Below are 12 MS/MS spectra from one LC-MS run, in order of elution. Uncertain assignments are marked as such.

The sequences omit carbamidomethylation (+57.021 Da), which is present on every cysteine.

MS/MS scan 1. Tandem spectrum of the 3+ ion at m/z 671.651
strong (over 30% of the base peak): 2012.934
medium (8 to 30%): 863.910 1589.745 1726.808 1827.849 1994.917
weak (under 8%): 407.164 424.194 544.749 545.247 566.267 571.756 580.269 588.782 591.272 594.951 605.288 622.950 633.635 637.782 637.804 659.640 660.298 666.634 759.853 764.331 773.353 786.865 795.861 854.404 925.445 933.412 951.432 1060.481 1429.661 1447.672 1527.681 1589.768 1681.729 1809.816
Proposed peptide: NATHAAEAANHADQAAHQGK
Confidence in the match: very high
PTMs: none
Fragment annotation: 407.16 is b4-17, 424.19 is b4, 544.75 is b11^2, 566.27 is b6, 571.76 is b12-17^2, 580.27 is b12^2, 588.78 is y11^2, 633.64 is y19^3, 637.78 is b13^2, 759.85 is y15^2, 764.33 is b16-17^2, 786.87 is y16-17^2, 854.40 is y8, 863.91 is y17^2, 925.45 is y9, 933.41 is b10-18, 951.43 is b10, 1429.66 is y14-18, 1447.67 is y14, 1527.68 is b16-17, 1589.75 is y16, 1681.73 is b17, 1726.81 is y17, 1809.82 is b18, 1827.85 is y18, 2012.93 is p

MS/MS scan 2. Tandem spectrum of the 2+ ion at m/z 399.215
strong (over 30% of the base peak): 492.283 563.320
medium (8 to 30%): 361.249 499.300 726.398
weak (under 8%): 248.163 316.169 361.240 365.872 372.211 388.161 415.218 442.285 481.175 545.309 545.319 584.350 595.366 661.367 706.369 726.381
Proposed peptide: AYAMLTK
Confidence in the match: very high
PTMs: none
Fragment annotation: 248.16 is y2, 316.17 is internal-AML, 361.24 is y3, 492.28 is y4, 545.31 is y5-18, 563.32 is y5, 726.38 is y6

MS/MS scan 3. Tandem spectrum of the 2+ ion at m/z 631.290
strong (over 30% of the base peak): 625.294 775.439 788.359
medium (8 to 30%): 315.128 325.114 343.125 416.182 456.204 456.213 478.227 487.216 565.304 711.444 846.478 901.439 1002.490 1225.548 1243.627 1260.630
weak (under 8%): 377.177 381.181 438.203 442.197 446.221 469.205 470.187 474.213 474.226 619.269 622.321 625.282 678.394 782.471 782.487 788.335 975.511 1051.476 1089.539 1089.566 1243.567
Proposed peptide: DGSTLYFTSDR
Confidence in the match: very high
PTMs: none
Fragment annotation: 343.13 is b4-18, 377.18 is y3, 446.22 is a5, 456.21 is b5-18, 474.21 is b5, 478.23 is y4, 619.27 is b6-18, 625.29 is y5, 788.36 is y6, 901.44 is y7, 1002.49 is y8, 1089.54 is y9
Likely also present: TANEAPLLAM(ox)SK/2 at m/z 631.33, with 381.18 is y3, 487.22 is b5, 565.30 is y5, 775.44 is y7, 846.48 is y8, 1089.57 is y10

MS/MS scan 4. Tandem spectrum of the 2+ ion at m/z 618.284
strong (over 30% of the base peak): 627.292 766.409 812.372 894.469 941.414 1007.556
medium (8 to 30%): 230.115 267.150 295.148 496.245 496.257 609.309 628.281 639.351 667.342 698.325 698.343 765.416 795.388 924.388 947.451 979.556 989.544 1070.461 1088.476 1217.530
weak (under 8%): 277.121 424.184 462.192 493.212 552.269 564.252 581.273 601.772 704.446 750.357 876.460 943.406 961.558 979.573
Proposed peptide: FFENAMYASR
Confidence in the match: very high
PTMs: none
Fragment annotation: 267.15 is a2, 295.15 is b2, 424.18 is b3, 496.26 is y4, 627.29 is y5, 698.33 is y6, 812.37 is y7, 924.39 is y8-17, 941.41 is y8, 1070.46 is y9-18, 1088.48 is y9

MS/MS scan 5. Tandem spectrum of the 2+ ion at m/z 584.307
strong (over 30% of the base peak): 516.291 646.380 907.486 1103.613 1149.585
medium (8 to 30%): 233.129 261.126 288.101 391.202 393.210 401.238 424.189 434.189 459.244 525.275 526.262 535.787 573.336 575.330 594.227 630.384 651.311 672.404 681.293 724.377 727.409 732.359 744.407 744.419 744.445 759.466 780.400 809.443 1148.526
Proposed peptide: M(ox)LYNLALEGK
Confidence in the match: high
PTMs: oxidation on M1
Fragment annotation: 233.13 is a2, 261.13 is b2, 424.19 is b3, 630.38 is y6, 651.31 is b5, 727.41 is y7-17, 744.42 is y7, 907.49 is y8

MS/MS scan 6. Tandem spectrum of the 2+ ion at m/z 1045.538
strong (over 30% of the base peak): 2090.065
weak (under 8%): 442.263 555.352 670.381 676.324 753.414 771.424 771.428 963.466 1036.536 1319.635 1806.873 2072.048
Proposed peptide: LGLSALDTPASTSSISGEEVR
Confidence in the match: high
PTMs: none
Fragment annotation: 442.26 is b5, 555.35 is b6, 670.38 is b7, 676.32 is y6, 753.41 is b8-18, 771.42 is b8, 963.47 is y9, 1036.54 is p-18^2, 1319.64 is y13, 1806.87 is y18, 2090.07 is p

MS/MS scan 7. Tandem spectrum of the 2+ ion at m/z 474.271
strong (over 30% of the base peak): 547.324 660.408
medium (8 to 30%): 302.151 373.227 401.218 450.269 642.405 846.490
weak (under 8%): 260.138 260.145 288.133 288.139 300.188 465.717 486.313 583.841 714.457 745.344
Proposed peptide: WTLTTGLR
Confidence in the match: moderate
Fragment annotation: 260.14 is a2, 288.13 is b2, 373.23 is a3, 401.22 is b3, 547.32 is y5, 642.41 is y6-18, 660.41 is y6

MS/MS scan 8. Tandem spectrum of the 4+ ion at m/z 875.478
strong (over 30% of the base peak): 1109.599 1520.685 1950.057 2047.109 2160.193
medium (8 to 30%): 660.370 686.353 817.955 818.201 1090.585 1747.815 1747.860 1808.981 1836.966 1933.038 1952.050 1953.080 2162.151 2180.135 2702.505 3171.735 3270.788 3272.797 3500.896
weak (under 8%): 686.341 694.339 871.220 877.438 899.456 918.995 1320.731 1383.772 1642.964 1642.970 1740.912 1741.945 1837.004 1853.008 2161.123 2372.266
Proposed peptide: ETPPMQLPEGVHSKPLDPLLPIPLNVATTHEK
Confidence in the match: low
Fragment annotation: 660.37 is y12^2, 686.34 is y6, 817.96 is y30^4, 818.20 is y30^4 isotope, 871.22 is p-17^4, 899.46 is y8, 1090.59 is b20^2, 1109.60 is y10, 1642.96 is y15, 2162.15 is b20-18, 2180.14 is b20, 2372.27 is b22-18, 2702.51 is y25, 3171.74 is y29

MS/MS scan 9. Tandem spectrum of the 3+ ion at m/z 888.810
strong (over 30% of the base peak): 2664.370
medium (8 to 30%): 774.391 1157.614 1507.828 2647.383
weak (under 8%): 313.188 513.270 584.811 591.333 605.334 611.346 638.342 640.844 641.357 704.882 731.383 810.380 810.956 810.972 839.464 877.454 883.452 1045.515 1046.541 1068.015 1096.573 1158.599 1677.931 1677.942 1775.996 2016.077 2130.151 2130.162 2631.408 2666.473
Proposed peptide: QNIQAQLTAGAIAQVIGVNPNQIM(ox)R
Confidence in the match: low
Fragment annotation: 313.19 is internal-IQA, 774.39 is y6, 1096.57 is b11, 1157.61 is y10, 1507.83 is b15, 1677.93 is b17

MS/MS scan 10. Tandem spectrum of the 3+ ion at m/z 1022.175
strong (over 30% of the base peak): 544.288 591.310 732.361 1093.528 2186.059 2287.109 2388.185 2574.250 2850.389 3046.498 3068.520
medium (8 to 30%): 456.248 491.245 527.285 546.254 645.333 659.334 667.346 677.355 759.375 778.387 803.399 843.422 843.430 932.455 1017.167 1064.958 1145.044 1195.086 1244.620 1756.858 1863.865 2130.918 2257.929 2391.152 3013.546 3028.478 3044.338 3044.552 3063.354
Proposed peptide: VDYLSVTTPYGISVSDWIEQTYPKM(ox)R
Confidence in the match: low
Fragment annotation: 491.25 is b4, 591.31 is y9^2, 659.33 is b6-18, 677.36 is b6, 778.39 is b7, 1093.53 is y18^2, 2186.06 is y18, 2287.11 is y19, 2388.19 is y20, 2574.25 is y22, 2850.39 is y24

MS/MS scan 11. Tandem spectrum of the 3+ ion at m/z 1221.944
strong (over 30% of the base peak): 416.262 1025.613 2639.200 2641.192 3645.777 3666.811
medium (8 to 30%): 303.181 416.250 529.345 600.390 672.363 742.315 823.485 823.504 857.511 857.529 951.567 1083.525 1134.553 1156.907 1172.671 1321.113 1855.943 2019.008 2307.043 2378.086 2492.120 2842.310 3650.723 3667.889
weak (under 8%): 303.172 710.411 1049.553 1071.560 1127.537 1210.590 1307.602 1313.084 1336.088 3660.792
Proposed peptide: VVPVDLSLGAGNTSTSGCEAEDFANFPAGSIALIQR
Confidence in the match: high
PTMs: only the fixed ones
Fragment annotation: 303.18 is y2, 416.26 is y3, 529.35 is y4, 600.39 is y5, 710.41 is b7, 823.49 is b8, 857.53 is y8, 951.57 is b10, 1025.61 is y10, 1083.53 is y20^2, 1172.67 is y11, 2307.04 is b23, 2378.09 is b24, 2492.12 is b25, 2639.20 is b26

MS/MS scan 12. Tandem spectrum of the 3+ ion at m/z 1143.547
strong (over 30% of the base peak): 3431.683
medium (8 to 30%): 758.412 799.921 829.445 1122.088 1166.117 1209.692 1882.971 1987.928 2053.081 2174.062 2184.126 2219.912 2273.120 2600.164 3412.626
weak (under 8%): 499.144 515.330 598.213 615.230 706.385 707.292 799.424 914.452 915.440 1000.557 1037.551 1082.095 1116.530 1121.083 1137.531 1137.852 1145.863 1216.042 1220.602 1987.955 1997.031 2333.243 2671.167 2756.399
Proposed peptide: NNDGDVSTGEQQMGLGLDWDSPLGLADQLNLR
Confidence in the match: high
PTMs: none
Fragment annotation: 499.14 is b5-17, 515.33 is y4, 598.21 is b6-17, 615.23 is b6, 706.39 is y13^2, 758.41 is y6, 799.42 is y14^2, 799.92 is y14^2 isotope, 829.45 is y7, 1137.53 is p-18^3, 1137.85 is p-17^3, 1209.69 is y11, 1220.60 is y22^2, 1882.97 is y17, 2053.08 is y19, 2184.13 is y20, 2219.91 is b21, 2600.16 is b25, 2671.17 is b26

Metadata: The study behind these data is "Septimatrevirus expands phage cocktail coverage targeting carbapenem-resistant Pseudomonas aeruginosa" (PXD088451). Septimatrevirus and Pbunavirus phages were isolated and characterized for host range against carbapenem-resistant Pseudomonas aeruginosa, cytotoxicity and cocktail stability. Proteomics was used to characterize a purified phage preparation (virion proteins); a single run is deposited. Proteins were subjected to digestion with trypsin. Mass spectrometer: timsTOF HT.